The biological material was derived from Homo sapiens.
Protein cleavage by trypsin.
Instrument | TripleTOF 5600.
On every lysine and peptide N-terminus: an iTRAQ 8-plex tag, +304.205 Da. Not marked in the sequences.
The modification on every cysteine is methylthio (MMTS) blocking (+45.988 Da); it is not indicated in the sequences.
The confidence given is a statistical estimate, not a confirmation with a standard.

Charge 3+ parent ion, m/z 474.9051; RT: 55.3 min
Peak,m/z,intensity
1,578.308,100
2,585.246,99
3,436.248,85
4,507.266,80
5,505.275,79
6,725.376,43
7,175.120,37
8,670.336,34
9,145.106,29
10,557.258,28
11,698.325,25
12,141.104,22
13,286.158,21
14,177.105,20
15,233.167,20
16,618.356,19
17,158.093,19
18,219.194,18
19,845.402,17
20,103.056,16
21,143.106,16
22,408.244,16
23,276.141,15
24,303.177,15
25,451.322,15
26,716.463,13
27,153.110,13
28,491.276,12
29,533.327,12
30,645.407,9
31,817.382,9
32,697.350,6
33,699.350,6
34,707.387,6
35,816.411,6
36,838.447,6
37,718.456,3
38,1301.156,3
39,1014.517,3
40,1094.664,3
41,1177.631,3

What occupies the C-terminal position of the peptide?
That is arginine (R).

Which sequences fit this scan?
1) MCLFAGFQR	99%

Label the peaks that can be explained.
y1	175.120
y2	303.177
y4	507.266
y5	578.308
y6	725.376
y7	838.447
b1	436.248
b2	585.246
b3	698.325
b4	845.402
y1-NH3	158.093
a2	557.258
a3	670.336